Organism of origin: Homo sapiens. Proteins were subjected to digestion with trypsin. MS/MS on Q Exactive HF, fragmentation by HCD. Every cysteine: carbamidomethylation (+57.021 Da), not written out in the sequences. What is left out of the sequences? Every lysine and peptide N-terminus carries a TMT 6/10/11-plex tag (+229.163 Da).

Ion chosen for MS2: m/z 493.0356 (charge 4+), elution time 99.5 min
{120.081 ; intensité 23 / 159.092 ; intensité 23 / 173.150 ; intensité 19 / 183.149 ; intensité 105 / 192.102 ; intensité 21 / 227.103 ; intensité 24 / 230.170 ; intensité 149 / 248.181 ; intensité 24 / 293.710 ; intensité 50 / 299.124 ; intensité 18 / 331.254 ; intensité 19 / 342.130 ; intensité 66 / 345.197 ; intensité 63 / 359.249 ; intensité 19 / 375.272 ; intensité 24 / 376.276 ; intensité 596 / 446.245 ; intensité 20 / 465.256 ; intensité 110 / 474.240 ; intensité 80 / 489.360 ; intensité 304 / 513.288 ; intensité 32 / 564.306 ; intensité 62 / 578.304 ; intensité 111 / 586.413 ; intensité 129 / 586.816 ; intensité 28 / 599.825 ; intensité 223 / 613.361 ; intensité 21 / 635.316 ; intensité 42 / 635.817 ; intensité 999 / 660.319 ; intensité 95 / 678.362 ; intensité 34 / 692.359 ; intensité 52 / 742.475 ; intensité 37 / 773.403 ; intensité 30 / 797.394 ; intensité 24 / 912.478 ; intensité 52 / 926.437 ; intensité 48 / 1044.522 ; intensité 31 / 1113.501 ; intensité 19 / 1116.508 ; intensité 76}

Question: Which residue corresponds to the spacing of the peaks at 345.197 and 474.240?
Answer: With a residue mass of 129.043, glutamate (E) matches the gap of 129.043.

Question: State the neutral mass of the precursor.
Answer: Using (m/z − 1.00728) × 4, the mass is 1968.113 Da.

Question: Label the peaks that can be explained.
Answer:
y1 +K: 376.276
y2 +I: 489.360
y3 +P: 586.413
y3^2+: 293.710
b1 +D: 345.197
b2 +E: 474.240
b3 +W: 660.319
b4 +L: 773.403
b5^2+ +R: 465.256
b7^2+ +PE: 578.304
b8^2+ +D: 635.817
b9^2+ +L: 692.359
y1-NH3: 359.249
b5-NH3: 912.478
a2: 446.245
internal PE: 227.103
internal PED: 342.130
immonium W: 159.092
intact tag: 230.170

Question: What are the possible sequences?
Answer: DEWLRPEDLPIK [99%]

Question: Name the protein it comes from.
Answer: Serine--tRNA ligase, cytoplasmic (SARS1, P49591), residues 282 to 293.